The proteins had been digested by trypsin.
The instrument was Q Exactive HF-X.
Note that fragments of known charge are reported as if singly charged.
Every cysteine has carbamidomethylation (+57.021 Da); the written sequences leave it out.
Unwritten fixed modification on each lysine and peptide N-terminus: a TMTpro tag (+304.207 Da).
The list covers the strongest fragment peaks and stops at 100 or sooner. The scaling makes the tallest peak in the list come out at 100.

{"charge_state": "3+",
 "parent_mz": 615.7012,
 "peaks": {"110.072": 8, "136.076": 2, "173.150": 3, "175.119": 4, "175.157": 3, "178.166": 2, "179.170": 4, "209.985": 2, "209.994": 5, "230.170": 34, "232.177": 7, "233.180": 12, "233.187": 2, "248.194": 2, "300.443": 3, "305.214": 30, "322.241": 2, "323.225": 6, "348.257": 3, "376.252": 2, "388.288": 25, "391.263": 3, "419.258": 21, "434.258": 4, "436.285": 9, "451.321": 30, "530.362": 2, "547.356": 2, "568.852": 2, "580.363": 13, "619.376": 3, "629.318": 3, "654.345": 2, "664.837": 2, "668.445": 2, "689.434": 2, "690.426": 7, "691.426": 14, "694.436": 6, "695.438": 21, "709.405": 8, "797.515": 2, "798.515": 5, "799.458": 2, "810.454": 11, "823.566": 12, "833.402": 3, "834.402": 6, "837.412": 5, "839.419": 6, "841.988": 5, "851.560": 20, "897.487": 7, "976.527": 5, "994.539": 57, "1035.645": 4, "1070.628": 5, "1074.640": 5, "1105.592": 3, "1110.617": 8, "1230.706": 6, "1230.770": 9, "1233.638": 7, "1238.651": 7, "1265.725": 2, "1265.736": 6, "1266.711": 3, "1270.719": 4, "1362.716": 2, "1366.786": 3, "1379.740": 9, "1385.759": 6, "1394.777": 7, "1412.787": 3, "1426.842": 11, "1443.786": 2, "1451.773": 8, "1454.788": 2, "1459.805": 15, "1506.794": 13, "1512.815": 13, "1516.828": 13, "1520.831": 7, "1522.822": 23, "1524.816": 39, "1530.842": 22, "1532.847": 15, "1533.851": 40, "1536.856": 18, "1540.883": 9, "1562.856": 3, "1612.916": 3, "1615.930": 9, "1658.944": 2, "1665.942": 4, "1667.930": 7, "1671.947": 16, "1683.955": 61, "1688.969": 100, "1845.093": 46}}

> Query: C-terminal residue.
That is lysine (K).

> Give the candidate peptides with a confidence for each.
#1 NKPSTEEK [0.99]

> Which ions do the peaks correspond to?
{"451.32": "y1 +K", "580.36": "y2 +E", "709.41": "y3 +E", "810.45": "y4 +T", "897.49": "y5 +S", "994.54": "y6 +P", "1426.84": "y7 +K", "419.26": "b1 +N", "851.56": "b2 +K", "1035.65": "b4 +PS", "568.85": "b5²⁺ +T", "1265.74": "b6 +E", "1394.78": "b7 +E", "976.53": "y6-H2O", "391.26": "a1", "823.57": "a2", "1366.79": "a7", "1845.09": "precursor", "305.21": "whole tag"}

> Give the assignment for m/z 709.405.
m/z: 709.405 | Ion: y3 | Description: the last 3 residues (EEK), charge 1+

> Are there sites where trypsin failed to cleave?
Missed cleavages: none.